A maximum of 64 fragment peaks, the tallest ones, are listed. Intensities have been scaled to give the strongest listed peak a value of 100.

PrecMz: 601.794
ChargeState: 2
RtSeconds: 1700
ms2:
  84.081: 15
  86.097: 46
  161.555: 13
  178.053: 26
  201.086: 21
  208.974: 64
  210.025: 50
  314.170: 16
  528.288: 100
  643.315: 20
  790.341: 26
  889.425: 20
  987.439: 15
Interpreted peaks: y4 (528.29); y5 +D (643.32); y7 +VM(ox) (889.43); b2 +EA (201.09); b3 +L (314.17); L/I immonium (86.10)
Peptide call: EALVM(ox)DPQQR
Confidence in the match: 99%
Elemental formula: C49H83N15O18S; Calculated monoisotopic mass: 1201.5761 Da; Matched intensity: 52%; Bonds covered: 4 of 9; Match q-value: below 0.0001; From protein: 6-deoxyerythronolide-B synthase (RAM_03175, A0A9R0NRA2); Taxon: Amycolatopsis mediterranei; Observed mass: 1201.573 Da; Order not shown by the fragments: E1-A2, V4-M5, P7-R10

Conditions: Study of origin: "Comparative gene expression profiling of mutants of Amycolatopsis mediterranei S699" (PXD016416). Source organism: Amycolatopsis mediterranei S699. Sample details: material: cells. The digest was prepared with trypsin. The mass spectrometer was Q Exactive.